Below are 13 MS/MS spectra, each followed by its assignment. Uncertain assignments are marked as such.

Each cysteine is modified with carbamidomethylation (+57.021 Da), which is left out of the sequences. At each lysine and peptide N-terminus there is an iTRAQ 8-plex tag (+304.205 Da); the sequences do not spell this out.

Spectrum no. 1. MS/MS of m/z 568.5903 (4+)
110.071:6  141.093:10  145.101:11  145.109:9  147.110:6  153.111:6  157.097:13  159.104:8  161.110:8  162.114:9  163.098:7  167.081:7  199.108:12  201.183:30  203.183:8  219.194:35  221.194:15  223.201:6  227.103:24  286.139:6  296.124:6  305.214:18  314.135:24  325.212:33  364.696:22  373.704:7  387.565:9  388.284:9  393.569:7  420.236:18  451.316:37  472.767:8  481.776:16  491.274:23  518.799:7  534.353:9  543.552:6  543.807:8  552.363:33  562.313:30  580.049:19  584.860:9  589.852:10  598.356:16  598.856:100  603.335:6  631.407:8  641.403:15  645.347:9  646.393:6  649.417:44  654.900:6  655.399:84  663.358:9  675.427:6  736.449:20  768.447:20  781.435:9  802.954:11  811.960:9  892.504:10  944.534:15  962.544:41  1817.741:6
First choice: DAATTKLPESPTK, probability 99%
Peaks accounted for: int PT = 199.108, int PE = 227.103, int SPT = 286.139, int PES-H2O = 296.124, whole tag = 305.214, int PES = 314.135, y3++ = 325.212, b1+ = 420.236, y1+ = 451.316, y6-H2O++ = 472.767, y6++ = 481.776, b2+ = 491.274, y2-H2O+ = 534.353, y2+ = 552.363, b3+ = 562.313, b6-H2O++ = 589.852, b6++ = 598.856, y3-H2O+ = 631.407, b4-H2O+ = 645.347, b7-H2O++ = 646.393, y3+ = 649.417, b7++ = 655.399, b4+ = 663.358, y4+ = 736.449, b9++ = 768.447, b10-H2O++ = 802.954, b10++ = 811.960, y6-H2O+ = 944.534, y6+ = 962.544

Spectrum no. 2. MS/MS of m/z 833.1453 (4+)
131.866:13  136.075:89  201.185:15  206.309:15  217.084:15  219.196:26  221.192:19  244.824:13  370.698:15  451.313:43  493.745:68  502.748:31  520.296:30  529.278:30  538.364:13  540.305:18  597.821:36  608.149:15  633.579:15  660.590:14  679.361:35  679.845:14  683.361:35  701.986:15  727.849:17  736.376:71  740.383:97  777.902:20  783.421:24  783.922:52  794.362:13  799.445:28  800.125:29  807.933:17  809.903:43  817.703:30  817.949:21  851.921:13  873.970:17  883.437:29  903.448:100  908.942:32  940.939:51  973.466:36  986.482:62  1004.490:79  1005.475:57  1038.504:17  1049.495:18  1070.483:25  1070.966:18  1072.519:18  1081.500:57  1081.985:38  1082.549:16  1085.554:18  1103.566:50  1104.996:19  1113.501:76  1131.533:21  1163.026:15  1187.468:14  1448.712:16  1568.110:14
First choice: AGSYGYTVSEEDM(ox)FNYDRPM(ox)VEK as its M+1 isotope, probability 95% or AGSYGYTVSEEDM(ox)FNYDRP(ox)MVEK as its M+1 isotope, probability 5%
Peaks accounted for (first sequence): Y immonium = 136.075, int SE = 217.084, y1+ = 451.313, b3+ = 520.296, y6++ = 540.305, y7++ = 597.821, y8++ = 679.361, b4+ = 683.361, y9-NH3++ = 727.849, y9++ = 736.376, b5+ = 740.383, y10-CH4SO++ = 777.902, y10++ = 809.903, y11++ = 883.437, b6+ = 903.448, y12-CH4SO++ = 908.942, y12++ = 940.939, y13-CH4SO++ = 973.466, b7-H2O+ = 986.482, b7+ = 1004.490, y13++ = 1005.475, y15-CH4SO++ = 1081.500, y15-CH4SO++ 13C = 1081.985, b8-H2O+ = 1085.554, b8+ = 1103.566, y15-NH3++ = 1104.996, y15++ = 1113.501, y16++ = 1163.026, b11+ = 1448.712

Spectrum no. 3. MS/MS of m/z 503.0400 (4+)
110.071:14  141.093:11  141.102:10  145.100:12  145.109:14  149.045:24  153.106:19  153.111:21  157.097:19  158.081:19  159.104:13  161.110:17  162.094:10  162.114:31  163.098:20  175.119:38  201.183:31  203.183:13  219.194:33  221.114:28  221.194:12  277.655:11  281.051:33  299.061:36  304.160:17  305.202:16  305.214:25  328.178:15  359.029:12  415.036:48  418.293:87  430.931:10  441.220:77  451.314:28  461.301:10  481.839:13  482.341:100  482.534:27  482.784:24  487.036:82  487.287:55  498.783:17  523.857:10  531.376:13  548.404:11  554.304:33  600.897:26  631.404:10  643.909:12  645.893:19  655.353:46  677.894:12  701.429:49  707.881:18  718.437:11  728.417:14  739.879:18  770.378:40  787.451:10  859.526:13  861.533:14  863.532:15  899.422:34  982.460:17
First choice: LLKM(ox)EDTIHER, probability 99%
Peaks accounted for: H immonium = 110.071, y1+ = 175.119, y3++ = 221.114, y4++ = 277.655, y2+ = 304.160, whole tag = 305.214, y5++ = 328.178, b1+ = 418.293, y3+ = 441.220, b3++ = 482.341, precursor-CH4SO++++ = 487.036, precursor-CH4SO++++ 13C = 487.287, precursor-NH3++++ = 498.783, b2+ = 531.376, y4+ = 554.304, y5+ = 655.353, b6++ = 677.894, y9-CH4SO++ = 707.881, b7++ = 728.417, y9++ = 739.879, y6+ = 770.378, y7+ = 899.422, y8-CH4SO+ = 982.460

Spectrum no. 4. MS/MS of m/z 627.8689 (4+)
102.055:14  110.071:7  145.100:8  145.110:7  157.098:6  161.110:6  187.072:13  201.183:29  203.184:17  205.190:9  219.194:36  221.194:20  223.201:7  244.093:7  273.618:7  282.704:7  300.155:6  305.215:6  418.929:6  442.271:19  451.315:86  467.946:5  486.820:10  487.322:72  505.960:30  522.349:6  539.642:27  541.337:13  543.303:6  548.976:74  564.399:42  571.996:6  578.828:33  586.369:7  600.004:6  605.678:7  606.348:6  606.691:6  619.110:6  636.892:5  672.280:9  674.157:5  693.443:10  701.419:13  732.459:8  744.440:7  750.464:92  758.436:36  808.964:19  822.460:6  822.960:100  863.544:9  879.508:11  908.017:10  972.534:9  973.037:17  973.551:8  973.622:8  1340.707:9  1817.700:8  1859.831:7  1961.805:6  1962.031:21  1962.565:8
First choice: HVKPTTENEIGEIK as its M+1 isotope, probability 99%
Peaks accounted for: E immonium = 102.055, H immonium = 110.071, int GE = 187.072, int EN = 244.093, y2++ = 282.704, int PTT = 300.155, whole tag = 305.215, b1+ = 442.271, y1+ = 451.315, b7+++ = 467.946, b3++ = 487.322, b8+++ = 505.960, b2+ = 541.337, b9+++ = 548.976, y2+ = 564.399, b5++ = 586.369, b11+++ = 605.678, b6++ = 636.892, int PTTENE = 672.280, y3+ = 693.443, b7++ = 701.419, y4-H2O+ = 732.459, y4+ = 750.464, b8++ = 758.436, b9++ = 822.960, y5+ = 863.544, b10++ = 879.508, b11++ = 908.017, b12++ = 972.534, b12++ 13C = 973.037, b12++ 13C2 = 973.551

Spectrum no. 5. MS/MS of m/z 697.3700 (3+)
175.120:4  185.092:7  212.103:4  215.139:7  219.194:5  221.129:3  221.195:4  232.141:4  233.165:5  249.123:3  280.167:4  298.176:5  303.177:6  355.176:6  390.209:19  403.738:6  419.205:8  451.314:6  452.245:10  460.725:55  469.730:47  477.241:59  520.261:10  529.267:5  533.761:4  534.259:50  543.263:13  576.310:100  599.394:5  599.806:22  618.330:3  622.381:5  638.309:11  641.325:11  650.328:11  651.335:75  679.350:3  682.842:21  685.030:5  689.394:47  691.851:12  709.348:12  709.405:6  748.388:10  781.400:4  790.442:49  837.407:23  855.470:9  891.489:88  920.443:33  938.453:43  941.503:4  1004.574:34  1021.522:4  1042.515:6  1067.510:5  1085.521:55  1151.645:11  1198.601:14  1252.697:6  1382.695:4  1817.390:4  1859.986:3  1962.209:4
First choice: M(ox)GEAQTFITTLVSSAGR as its M+1 isotope, probability 99%
Peaks accounted for: y1+ = 175.120, int IT = 215.139, int TF-CO = 221.129, y2+ = 232.141, int TF = 249.123, y3+ = 303.177, y4+ = 390.209, b1+ = 452.245, y5+ = 477.241, y6+ = 576.310, y12-NH3++ = 618.330, b3+ = 638.309, y7+ = 689.394, b4+ = 709.348, y8+ = 790.442, b5+ = 837.407, y9+ = 891.489, b6-H2O+ = 920.443, b6+ = 938.453, y10+ = 1004.574, b7-CH4SO+ = 1021.522, b7-H2O+ = 1067.510, b7+ = 1085.521, y11+ = 1151.645, b8+ = 1198.601, y12+ = 1252.697, b10-H2O+ = 1382.695

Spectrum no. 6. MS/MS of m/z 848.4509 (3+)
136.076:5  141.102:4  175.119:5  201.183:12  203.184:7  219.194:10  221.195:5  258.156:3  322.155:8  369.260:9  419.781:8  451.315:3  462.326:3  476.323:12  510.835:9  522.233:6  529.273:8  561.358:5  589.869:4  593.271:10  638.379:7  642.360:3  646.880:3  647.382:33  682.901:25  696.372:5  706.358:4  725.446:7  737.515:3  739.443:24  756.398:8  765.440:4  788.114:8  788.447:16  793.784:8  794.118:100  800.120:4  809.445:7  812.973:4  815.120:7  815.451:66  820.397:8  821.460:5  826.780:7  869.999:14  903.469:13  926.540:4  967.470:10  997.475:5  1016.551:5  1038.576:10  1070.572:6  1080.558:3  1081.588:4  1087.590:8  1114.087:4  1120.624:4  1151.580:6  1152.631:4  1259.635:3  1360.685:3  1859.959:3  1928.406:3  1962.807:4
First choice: no reliable match

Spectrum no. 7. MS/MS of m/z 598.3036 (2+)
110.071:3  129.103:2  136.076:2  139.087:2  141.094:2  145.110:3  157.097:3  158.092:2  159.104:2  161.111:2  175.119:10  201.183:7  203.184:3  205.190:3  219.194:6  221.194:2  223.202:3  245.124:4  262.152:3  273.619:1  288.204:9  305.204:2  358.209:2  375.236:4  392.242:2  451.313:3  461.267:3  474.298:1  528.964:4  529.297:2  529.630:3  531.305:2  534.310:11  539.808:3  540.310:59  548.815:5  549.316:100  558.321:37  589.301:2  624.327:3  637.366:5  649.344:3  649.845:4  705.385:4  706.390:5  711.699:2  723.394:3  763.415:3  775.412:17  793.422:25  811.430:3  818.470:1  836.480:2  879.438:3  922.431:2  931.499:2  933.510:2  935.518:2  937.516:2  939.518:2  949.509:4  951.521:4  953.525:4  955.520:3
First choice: SS(ph)YVLSR, probability 98%
Peaks accounted for: Y immonium = 136.076, y1-NH3+ = 158.092, y1+ = 175.119, y2-NH3+ = 245.124, y2+ = 262.152, y3-NH3+ = 358.209, y3+ = 375.236, b1+ = 392.242, b2-H3PO4+ = 461.267, y4+ = 474.298, precursor-H3PO4++ = 549.316, precursor-H2O++ = 589.301, b3-H3PO4+ = 624.327, y5+ = 637.366, y6-H3PO4+ = 706.390, b4-H3PO4+ = 723.394, b5-H3PO4+ = 836.480

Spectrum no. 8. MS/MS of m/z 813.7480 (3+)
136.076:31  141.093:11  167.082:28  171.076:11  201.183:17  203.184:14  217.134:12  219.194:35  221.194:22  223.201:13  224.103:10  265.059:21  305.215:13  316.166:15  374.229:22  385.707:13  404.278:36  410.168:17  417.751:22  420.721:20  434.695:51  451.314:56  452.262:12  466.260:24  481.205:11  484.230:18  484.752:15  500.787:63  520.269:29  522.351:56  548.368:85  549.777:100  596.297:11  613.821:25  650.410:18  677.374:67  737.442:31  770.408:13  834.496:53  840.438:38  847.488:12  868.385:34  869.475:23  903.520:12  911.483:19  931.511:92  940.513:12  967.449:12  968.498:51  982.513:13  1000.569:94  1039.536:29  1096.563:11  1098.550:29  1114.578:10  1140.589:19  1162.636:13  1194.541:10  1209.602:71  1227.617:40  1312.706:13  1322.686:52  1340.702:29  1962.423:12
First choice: VGTDYQATSLPS(ph)PSQAK as its M+1 isotope, probability 99%
Peaks accounted for: Y immonium = 136.076, int PS(ph) = 265.059, whole tag = 305.215, b1+ = 404.278, y5++ = 417.751, y1+ = 451.314, y6-H3PO4++ = 452.262, y7-H3PO4++ = 500.787, y2+ = 522.351, y7++ = 549.777, y3+ = 650.410, b4+ = 677.374, y4+ = 737.442, y5+ = 834.496, b5+ = 840.438, y6-H3PO4+ = 903.520, a6+ = 940.513, b6+ = 968.498, y7-H3PO4+ = 1000.569, b7+ = 1039.536, y7+ = 1098.550, b8+ = 1140.589, b9-H2O+ = 1209.602, b9+ = 1227.617, a10+ = 1312.706, b10-H2O+ = 1322.686, b10+ = 1340.702

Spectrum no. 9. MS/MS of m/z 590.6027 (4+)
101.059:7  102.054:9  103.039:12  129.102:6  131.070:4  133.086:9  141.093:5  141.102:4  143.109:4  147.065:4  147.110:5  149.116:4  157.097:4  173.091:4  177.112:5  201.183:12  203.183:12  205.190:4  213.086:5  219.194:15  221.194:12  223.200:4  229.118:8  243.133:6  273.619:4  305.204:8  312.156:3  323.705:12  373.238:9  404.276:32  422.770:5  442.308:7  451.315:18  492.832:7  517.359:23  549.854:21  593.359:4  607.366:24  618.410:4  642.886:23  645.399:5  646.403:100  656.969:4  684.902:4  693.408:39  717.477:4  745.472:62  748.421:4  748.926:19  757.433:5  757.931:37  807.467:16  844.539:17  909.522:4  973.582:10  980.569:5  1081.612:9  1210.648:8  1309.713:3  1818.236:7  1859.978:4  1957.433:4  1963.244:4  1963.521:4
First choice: VIEVVETADNTKK as its M+1 isotope, probability 99%
Peaks accounted for: E immonium = 102.054, int TA = 173.091, int EV = 229.118, int IE = 243.133, b1+ = 404.276, y2++ = 442.308, y1+ = 451.315, y3++ = 492.832, b2+ = 517.359, y4++ = 549.854, y5++ = 607.366, a3+ = 618.410, y6++ = 642.886, b3+ = 646.403, y7-NH3++ = 684.902, y7++ = 693.408, a4+ = 717.477, b4+ = 745.472, y8-H2O++ = 748.926, y8++ = 757.931, y9++ = 807.467, b5+ = 844.539, b6+ = 973.582

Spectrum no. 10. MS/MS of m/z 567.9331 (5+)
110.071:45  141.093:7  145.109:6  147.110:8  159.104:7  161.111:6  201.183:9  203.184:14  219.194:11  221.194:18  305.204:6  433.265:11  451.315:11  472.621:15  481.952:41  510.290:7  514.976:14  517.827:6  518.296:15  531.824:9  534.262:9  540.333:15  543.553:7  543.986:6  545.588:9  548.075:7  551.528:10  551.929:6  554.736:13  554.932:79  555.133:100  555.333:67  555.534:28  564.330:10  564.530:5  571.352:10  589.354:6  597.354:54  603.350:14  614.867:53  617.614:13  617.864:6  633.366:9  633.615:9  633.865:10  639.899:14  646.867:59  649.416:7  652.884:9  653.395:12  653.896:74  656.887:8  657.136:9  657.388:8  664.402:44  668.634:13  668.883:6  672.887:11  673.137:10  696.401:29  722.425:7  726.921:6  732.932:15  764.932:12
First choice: GAVDKNLHVSGPVRM(ox)PTK as its M+1 isotope, probability 85% or GAVDKNLHVSGP(ox)VRMPTK as its M+1 isotope, probability 10%
Peaks accounted for (first sequence): H immonium = 110.071, b2+ = 433.265, y1+ = 451.315, b8+++ = 481.952, y11+++ = 510.290, b9+++ = 514.976, b5-NH3++ = 531.824, b5++ = 540.333, b10+++ = 543.986, precursor-CH4SO^5 = 554.932, precursor-CH4SO^5 13C = 555.133, precursor-CH4SO^5 13C2 = 555.333, precursor-CH4SO^5 13C3 = 555.534, precursor-NH3^5 = 564.330, precursor-NH3^5 13C = 564.530, y8-CH4SO++ = 571.352, b6++ = 597.354, y8++ = 603.350, y9-CH4SO++ = 614.867, y9++ = 646.867, y3+ = 649.416, b7++ = 653.896, y10-CH4SO++ = 664.402, y10++ = 696.401, b8++ = 722.425, y11-CH4SO++ = 732.932, y11++ = 764.932

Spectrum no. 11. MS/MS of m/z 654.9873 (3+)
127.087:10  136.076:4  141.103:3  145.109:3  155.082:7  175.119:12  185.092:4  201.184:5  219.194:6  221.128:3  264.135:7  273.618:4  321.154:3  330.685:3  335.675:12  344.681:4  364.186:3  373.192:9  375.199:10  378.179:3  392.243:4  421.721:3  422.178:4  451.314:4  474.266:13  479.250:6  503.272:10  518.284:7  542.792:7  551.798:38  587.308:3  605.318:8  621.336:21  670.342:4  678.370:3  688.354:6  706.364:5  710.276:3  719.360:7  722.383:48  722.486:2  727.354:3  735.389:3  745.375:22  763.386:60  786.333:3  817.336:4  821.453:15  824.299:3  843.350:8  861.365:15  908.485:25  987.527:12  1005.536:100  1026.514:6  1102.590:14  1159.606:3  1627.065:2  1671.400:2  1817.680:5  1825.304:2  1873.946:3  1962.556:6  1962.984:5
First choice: SGS(ph)STGPPSVTFVAER, probability 60% or SGSS(ph)TGPPSVTFVAER, probability 25% or S(ph)GSSTGPPSVTFVAER, probability 10%
Peaks accounted for (first sequence): int GP-CO = 127.087, int GP = 155.082, y1+ = 175.119, int PS = 185.092, y3+ = 375.199, b1+ = 392.243, y4+ = 474.266, y9++ = 503.272, b3-H3PO4+ = 518.284, y10-H2O++ = 542.792, y10++ = 551.798, b4-H3PO4+ = 605.318, y5+ = 621.336, b5-H3PO4+ = 706.364, y6+ = 722.383, b6-H3PO4+ = 763.386, y7+ = 821.453, b6-H2O+ = 843.350, b6+ = 861.365, y8+ = 908.485, y9-H2O+ = 987.527, y9+ = 1005.536, y10+ = 1102.590, y11+ = 1159.606

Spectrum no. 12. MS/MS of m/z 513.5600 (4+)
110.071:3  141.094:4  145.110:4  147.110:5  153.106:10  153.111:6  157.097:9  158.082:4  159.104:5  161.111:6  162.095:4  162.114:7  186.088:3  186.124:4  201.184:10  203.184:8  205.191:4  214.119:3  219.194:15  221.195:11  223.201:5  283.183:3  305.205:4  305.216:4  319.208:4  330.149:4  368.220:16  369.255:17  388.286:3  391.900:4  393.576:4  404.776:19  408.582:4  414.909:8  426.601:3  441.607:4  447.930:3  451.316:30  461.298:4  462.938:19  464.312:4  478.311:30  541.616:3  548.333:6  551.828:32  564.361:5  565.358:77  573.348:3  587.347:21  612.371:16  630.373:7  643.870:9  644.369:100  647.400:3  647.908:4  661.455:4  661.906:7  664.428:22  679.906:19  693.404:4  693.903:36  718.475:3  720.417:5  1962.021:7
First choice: KAFM(ox)ANVVNK as its M+1 isotope, probability 99%
Peaks accounted for: int AN = 186.088, int NV-CO = 186.124, int NV = 214.119, y2++ = 283.183, whole tag = 305.216, b1++ = 369.255, b2++ = 404.776, y1+ = 451.316, b3++ = 478.311, y2-NH3+ = 548.333, b4++ = 551.828, y2+ = 565.358, b5++ = 587.347, b6++ = 644.369, y3-NH3+ = 647.400, y3+ = 664.428, b7++ = 693.903

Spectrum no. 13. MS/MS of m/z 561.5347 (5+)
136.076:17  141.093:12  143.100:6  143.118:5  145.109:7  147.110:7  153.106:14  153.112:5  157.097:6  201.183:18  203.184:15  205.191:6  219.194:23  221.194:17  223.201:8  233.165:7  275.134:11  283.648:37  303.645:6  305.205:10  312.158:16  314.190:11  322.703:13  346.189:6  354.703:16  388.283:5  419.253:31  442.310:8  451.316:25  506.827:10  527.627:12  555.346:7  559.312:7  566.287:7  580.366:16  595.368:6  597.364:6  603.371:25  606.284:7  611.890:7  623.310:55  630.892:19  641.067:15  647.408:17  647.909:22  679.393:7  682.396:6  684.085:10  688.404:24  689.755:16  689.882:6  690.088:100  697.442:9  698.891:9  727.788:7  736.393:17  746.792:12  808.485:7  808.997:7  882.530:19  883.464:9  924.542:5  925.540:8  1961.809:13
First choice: NM(ox)GIFLKDTFEKK, probability 99%
Peaks accounted for: b1+ = 419.253, y2++ = 442.310, y1+ = 451.316, y3++ = 506.827, b3-CH4SO+ = 559.312, b2+ = 566.287, y4++ = 580.366, y7+++ = 603.371, b3-NH3+ = 606.284, b3+ = 623.310, y5++ = 630.892, y8+++ = 641.067, y6-H2O++ = 679.393, y6++ = 688.404, y9+++ = 690.088, y10+++ = 727.788, b4+ = 736.393, y11+++ = 746.792, int FLKD = 808.485, b5+ = 883.464

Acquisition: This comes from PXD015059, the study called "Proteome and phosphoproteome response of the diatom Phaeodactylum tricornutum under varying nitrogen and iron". Taxon: Phaeodactylum tricornutum. Mass spectrometer: LTQ Orbitrap Velos.